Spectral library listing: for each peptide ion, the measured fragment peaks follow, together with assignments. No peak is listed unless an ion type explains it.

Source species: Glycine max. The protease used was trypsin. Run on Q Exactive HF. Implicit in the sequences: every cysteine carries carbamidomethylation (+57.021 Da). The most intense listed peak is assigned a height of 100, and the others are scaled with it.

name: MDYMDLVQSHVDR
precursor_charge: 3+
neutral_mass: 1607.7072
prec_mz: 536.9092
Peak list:
136.075 / 100 imm. Y
175.119 / 48 y(1)
185.165 / 21 internal LV-CO
201.123 / 27 internal DL-CO
213.159 / 12 internal LV
219.079 / 23 a(2)
225.098 / 6 internal SH
228.133 / 7 internal VQ
229.118 / 18 internal DL
247.074 / 51 b(2)
251.101 / 37 internal DY-CO
267.115 / 18 internal YM-CO
279.096 / 19 internal DY
290.144 / 9 y(2)
295.111 / 7 internal YM
360.158 / 17 internal MDL
389.212 / 12 y(3)
410.136 / 26 b(3)
477.267 / 3 y(8)++
525.165 / 7 internal DYMD
526.273 / 14 y(4)
613.304 / 39 y(5)
723.352 / 7 y(6)-H2O
724.338 / 13 y(6)-NH3
741.361 / 45 y(6)
840.428 / 30 y(7)
953.513 / 12 y(8)
1068.547 / 24 y(9)
1199.586 / 7 y(10)
P(correct): 99%

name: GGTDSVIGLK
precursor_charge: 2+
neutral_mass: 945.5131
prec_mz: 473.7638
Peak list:
72.081 / 30 imm. V
74.061 / 79 imm. T
84.081 / 32 imm. K-NH3
86.097 / 84 imm. L/I
87.056 / 32 a(2)
88.040 / 11 imm. D
115.050 / 33 b(2)
129.102 / 54 y(1)-H2O
130.086 / 48 y(1)-NH3
131.081 / 8 internal GT-CO
141.066 / 5 internal GT-H2O
143.118 / 9 internal IG-CO
147.113 / 87 y(1)
159.077 / 13 internal GT
171.113 / 9 internal IG
187.108 / 8 internal SV
188.103 / 9 a(3)
189.087 / 10 internal TD-CO
198.087 / 11 b(3)-H2O
199.071 / 19 internal TD-H2O
203.066 / 4 internal DS
216.098 / 14 b(3)
217.082 / 17 internal TD
242.186 / 4 y(2)-H2O
260.197 / 18 y(2)
270.180 / 4 internal VIG
284.123 / 5 internal DSV-H2O
302.135 / 5 internal DSV
313.114 / 9 b(4)-H2O
317.218 / 100 y(3)
357.213 / 9 y(7)-H2O++
430.302 / 50 y(4)
436.245 / 11 y(9)-H2O++
499.213 / 4 b(6)-H2O
529.366 / 16 y(5)
612.299 / 4 b(7)-H2O
616.401 / 59 y(6)
731.426 / 42 y(7)
P(correct): 99%

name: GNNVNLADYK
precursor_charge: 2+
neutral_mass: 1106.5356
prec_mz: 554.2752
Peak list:
84.081 / 28 imm. K-NH3
86.097 / 100 imm. L/I
87.056 / 44 imm. N
88.040 / 11 imm. D
129.102 / 36 y(1)-H2O
130.086 / 15 y(1)-NH3
136.076 / 26 imm. Y
144.077 / 7 a(2)
147.113 / 37 y(1)
155.045 / 25 b(2)-NH3
172.072 / 60 b(2)
186.124 / 19 internal NV-CO
200.138 / 12 internal NL-CO
214.118 / 11 internal NV
228.134 / 15 internal NL
229.093 / 6 internal NN
258.120 / 7 a(3)
269.087 / 27 b(3)-NH3
286.114 / 28 b(3)
292.165 / 7 y(2)-H2O
310.176 / 86 y(2)
328.160 / 7 internal NNV
368.156 / 7 b(4)-NH3
414.197 / 10 internal NLAD
425.204 / 25 y(3)
496.240 / 32 y(4)
609.325 / 19 y(5)
706.339 / 7 y(6)-NH3
723.366 / 46 y(6)
822.429 / 11 y(7)
P(correct): 99%

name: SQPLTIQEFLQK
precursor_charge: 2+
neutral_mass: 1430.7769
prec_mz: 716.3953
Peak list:
101.071 / 15 imm. Q
120.081 / 21 imm. F
129.102 / 19 y(1)-H2O
130.086 / 13 y(1)-NH3
147.113 / 21 y(1)
183.149 / 100 internal PL-CO
187.144 / 11 internal LT-CO
188.103 / 7 a(2)
197.129 / 5 internal LT-H2O
198.087 / 8 b(2)-H2O
199.071 / 20 b(2)-NH3
211.144 / 53 internal PL
215.139 / 13 internal LT
216.098 / 100 b(2)
242.150 / 11 internal IQ
257.161 / 14 y(2)-H2O
258.108 / 11 internal QE
258.144 / 20 y(2)-NH3
275.171 / 18 y(2)
294.181 / 31 internal PLT-H2O
312.191 / 39 internal PLT
313.150 / 10 b(3)
343.199 / 6 internal TIQ
371.191 / 5 internal IQE
388.254 / 14 y(3)
425.275 / 5 internal PLTI
472.239 / 9 internal TIQE
535.325 / 27 y(4)
553.335 / 8 internal PLTIQ
608.848 / 7 y(10)++
664.365 / 25 y(5)
682.376 / 15 internal PLTIQE
775.402 / 14 y(6)-NH3
792.423 / 27 y(6)
905.508 / 23 y(7)
989.522 / 5 y(8)-NH3
1006.556 / 59 y(8)
1119.641 / 16 y(9)
1216.691 / 45 y(10)
P(correct): 99%

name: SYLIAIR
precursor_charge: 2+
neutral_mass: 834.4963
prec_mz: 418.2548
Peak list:
60.045 / 3 a(1)
86.097 / 30 imm. L/I
136.075 / 20 imm. Y
157.133 / 4 internal IA-CO
158.092 / 3 y(1)-NH3
175.119 / 17 y(1)
185.128 / 5 internal IA
199.180 / 7 internal LI-CO
223.107 / 100 a(2)
227.175 / 4 internal LI
249.160 / 3 internal YL-CO
251.102 / 22 b(2)
271.176 / 6 y(2)-NH3
277.154 / 1 internal YL
288.203 / 3 y(2)
298.212 / 5 internal LIA
342.213 / 5 y(3)-NH3
359.239 / 20 y(3)
364.185 / 2 b(3)
472.323 / 31 y(4)
585.407 / 38 y(5)
P(correct): 99%